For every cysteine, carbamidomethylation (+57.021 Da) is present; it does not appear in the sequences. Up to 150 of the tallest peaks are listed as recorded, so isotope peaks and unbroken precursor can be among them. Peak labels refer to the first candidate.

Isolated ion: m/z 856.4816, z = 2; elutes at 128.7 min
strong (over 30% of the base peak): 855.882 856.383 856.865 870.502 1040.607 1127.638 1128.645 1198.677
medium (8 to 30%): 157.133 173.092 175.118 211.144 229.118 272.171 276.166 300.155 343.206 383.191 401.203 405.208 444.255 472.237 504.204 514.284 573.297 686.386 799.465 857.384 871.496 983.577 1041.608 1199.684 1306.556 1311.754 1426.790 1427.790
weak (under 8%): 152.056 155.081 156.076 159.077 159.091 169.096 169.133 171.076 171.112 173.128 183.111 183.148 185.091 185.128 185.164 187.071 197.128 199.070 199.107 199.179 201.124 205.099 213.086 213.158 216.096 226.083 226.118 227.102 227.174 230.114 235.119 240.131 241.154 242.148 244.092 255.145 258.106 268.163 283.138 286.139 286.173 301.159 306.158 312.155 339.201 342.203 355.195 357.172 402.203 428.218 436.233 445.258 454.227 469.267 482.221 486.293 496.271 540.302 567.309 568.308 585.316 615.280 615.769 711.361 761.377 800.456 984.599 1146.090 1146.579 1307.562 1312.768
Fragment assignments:
  155.081 b2-H2O
  157.133 int. AL-CO
  159.077 int. AS
  169.096 int. AP
  171.112 int. GI
  173.092 b2
  175.118 y1
  185.128 int. AL
  199.179 int. IL-CO
  201.124 int. LD-CO
  216.096 int. ASG
  227.174 int. IL
  229.118 int. LD
  242.148 int. GIA
  255.145 y2-NH3
  268.163 b3-H2O
  272.171 y2
  286.173 b3
  300.155 int. ALD
  301.159 int. ALD isotope
  342.203 int. LDL
  343.206 y3
  383.191 b4-H2O
  401.203 b4
  402.203 b4 isotope
  444.255 y4
  445.258 y4 isotope
  486.293 a5
  496.271 b5-H2O
  514.284 b5
  567.309 b6-H2O
  573.297 y5
  585.316 b6
  686.386 y6
  711.361 b8-H2O
  799.465 y7
  870.502 y8
  983.577 y9
  1040.607 y10
  1041.608 y10 isotope
  1127.638 y11
  1128.645 y11 isotope
  1198.677 y12
  1199.684 y12 isotope
  1311.754 y13
  1312.768 y13 isotope
  1426.790 y14
  1427.790 y14 isotope
Candidate: TALDLASGIAILETAPR (0.99)
Modified residues: none | Mass error: -1.7 ppm | Intensity explained: 59% | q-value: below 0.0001 | Neutral mass: 1710.949 Da | Order not fixed by the main ion series: T1-A2

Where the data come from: The study's record names Alteromonas macleodii and Ruegeria pomeroyi DSS-3. Conditions of this sample: strain: DSS-3; material: cells; medium: acetate. Proteins were cut into peptides with trypsin. Instrument used: Orbitrap Fusion.